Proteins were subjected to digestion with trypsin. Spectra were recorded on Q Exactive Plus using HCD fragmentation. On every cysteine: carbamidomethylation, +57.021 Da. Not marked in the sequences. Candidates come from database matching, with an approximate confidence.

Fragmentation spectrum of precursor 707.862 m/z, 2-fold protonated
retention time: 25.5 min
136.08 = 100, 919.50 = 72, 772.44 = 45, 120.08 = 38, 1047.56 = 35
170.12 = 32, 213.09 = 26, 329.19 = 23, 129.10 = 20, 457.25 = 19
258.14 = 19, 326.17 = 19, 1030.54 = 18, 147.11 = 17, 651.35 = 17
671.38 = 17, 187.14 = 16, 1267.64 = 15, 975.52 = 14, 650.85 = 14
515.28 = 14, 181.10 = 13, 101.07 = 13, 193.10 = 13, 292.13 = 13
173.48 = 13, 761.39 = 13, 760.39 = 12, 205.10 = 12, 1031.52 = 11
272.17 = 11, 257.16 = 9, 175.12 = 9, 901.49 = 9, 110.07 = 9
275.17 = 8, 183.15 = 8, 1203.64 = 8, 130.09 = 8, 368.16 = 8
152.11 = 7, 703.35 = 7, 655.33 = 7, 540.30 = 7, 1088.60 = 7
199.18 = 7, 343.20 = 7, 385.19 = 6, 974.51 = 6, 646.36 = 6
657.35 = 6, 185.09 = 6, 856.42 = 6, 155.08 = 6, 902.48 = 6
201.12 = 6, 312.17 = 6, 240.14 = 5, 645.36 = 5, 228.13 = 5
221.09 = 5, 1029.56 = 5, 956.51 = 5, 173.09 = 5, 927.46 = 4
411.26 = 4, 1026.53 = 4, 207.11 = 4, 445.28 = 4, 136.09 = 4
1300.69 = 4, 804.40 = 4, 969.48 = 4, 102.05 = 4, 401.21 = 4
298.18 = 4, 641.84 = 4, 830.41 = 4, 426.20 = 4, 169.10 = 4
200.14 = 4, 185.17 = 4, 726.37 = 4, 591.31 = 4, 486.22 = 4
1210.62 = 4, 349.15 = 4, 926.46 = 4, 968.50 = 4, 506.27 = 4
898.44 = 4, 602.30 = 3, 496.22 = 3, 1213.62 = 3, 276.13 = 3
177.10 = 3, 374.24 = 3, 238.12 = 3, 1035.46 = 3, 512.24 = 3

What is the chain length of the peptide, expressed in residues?
Peptide length = 11 residues.

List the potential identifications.
FGYQFTK[hydroxyisobutyryl]QGPR
Match confidence: fairly high

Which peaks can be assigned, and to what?
101.07 -> imm. Q | 120.08 -> imm. F | 136.08 -> imm. Y | 155.08 -> internal-GP | 175.12 -> y1 | 177.10 -> a2 | 193.10 -> internal-GY-CO | 205.10 -> b2 | 221.09 -> internal-GY | 272.17 -> y2 | 276.13 -> internal-QF | 292.13 -> internal-YQ | 312.17 -> y3-NH3 | 329.19 -> y3 | 343.20 -> internal-K[hydroxyisobutyryl]Q | 349.15 -> internal-GYQ | 368.16 -> b3 | 457.25 -> y4 | 496.22 -> b4 | 515.28 -> y8-H2O 2+ | 671.38 -> y5 | 772.44 -> y6 | 901.49 -> y7-H2O | 902.48 -> y7-NH3 | 919.50 -> y7 | 1029.56 -> y8-H2O | 1030.54 -> y8-NH3 | 1047.56 -> y8 | 1210.62 -> y9 | 1267.64 -> y10

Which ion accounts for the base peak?
m/z 136.08 is identified as imm. Y, representing the immonium ion of tyrosine.

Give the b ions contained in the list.
b2, b3 and b4.